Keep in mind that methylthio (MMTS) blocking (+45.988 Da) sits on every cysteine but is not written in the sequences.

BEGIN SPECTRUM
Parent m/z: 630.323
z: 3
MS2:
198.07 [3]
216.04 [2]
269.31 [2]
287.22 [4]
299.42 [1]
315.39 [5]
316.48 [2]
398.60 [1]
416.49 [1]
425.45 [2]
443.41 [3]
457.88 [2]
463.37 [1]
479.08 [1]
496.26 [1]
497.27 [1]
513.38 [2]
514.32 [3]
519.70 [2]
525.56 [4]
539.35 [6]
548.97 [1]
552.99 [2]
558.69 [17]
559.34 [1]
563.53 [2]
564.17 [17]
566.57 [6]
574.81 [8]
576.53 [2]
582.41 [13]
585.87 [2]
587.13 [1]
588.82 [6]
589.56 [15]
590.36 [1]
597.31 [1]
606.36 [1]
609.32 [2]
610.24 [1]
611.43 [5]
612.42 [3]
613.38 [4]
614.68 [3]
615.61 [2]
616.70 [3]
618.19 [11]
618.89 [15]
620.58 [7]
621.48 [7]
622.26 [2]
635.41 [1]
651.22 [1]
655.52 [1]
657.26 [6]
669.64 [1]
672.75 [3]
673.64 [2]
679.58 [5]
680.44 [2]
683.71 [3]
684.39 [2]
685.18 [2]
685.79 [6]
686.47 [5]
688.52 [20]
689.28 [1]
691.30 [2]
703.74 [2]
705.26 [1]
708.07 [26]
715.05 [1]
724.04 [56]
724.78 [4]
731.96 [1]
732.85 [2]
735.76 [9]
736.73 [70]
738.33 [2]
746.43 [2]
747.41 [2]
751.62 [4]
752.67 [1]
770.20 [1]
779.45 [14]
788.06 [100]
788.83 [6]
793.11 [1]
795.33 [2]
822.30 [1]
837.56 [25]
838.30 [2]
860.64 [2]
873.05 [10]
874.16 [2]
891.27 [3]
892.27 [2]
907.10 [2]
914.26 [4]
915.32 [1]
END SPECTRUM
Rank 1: GSAVQAQVAYGGTHVSTQK (confident)
Molecular formula: C80H129N25O28
Monoisotopic mass: 1887.9439 Da
Bond coverage: 8 of 18
What each peak is: 457.88 (y9++); 539.35 (y10++); 574.81 (y11++); 688.52 (y13++); 724.04 (y14++); 788.06 (y15++); 837.56 (y16++); 558.69 (y16+++); 873.05 (y17++); 582.41 (y17+++); 514.32 (b6); 198.07 (b3-H2O)

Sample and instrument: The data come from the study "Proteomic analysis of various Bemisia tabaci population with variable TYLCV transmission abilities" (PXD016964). The sample is from Bemisia tabaci. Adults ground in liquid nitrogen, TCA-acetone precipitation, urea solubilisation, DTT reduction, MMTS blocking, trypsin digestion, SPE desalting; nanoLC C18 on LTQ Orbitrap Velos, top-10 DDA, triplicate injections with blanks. Recorded for this sample: material: whole adult insects; medium: cotton seedlings. Cleaved with trypsin. What were the spectra measured on? LTQ Orbitrap Velos. Low-resolution MS/MS; allow 0.5 m/z on fragment masses.